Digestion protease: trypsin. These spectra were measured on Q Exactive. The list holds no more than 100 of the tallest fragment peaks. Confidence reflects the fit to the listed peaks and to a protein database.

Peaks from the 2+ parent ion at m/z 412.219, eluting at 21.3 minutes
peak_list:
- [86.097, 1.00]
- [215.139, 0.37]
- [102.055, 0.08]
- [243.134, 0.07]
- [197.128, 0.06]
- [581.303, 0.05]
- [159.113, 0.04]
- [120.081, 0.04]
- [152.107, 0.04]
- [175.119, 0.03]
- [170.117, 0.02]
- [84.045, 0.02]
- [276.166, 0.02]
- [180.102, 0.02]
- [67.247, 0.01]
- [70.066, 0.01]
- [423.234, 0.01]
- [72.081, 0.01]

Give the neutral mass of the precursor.
M = (m/z − 1.00728) × 2 = 822.423 Da.

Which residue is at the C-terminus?
R, arginine.

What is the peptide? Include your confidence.
1. LEGTFTR (fairly confident)

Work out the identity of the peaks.
| m/z | ion |
|---|---|
| 84.045 | immonium E-H2O |
| 86.097 | immonium L/I |
| 102.055 | immonium E |
| 120.081 | immonium F |
| 175.119 | y1 |
| 215.139 | a2 |
| 243.134 | b2 |
| 276.166 | y2 |
| 423.234 | y3 |
| 581.303 | y5 |

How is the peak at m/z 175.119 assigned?
m/z: 175.119 | Ion: y1 | Description: the last residue (R), charge 1+

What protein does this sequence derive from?
Small ribosomal subunit protein uS4 (rpsD, A0A0B6A8F5), residues 172 to 178.

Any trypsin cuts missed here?
No, none.

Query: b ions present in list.
b2.